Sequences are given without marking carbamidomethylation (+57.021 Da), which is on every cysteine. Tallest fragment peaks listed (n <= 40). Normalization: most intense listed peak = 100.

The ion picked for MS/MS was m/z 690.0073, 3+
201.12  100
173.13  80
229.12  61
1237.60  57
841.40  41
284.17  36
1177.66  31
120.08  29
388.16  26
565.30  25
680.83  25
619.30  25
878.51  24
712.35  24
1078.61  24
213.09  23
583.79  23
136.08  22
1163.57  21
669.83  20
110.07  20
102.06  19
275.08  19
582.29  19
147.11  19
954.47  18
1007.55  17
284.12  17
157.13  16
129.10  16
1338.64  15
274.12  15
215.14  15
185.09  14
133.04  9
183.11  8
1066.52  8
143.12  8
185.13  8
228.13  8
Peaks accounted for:
147.11 → y1
284.17 → y2
712.35 → y6
841.40 → y7
954.47 → y8
1237.60 → y11
619.30 → y11++
1338.64 → y12
669.83 → y12++
229.12 → b2
129.10 → y1-H2O
565.30 → y5-H2O
201.12 → a2
157.13 → internal AL-CO
185.09 → internal PD-CO
185.13 → internal AL
213.09 → internal PD
215.14 → internal LT
228.13 → internal NL
274.12 → internal IC
275.08 → internal CN
284.12 → internal PDA
388.16 → internal ICN
102.06 → imm E
110.07 → imm H
133.04 → imm C(cam)
Match: VEICNLTPDALEEDAIHK via the M+1 peak (90%)
Monoisotopic mass: 2065.9990 Da
Matched intensity: 66%
From protein: Calpain-9 (CAPN9, O14815)
Location: 331-348
Neutral mass: 2067.000 Da (M+1 peak)

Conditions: Organism(s): Homo sapiens. Experimental condition: fraction: 01. Protein digestion was performed with trypsin. Precursors were fragmented using HCD.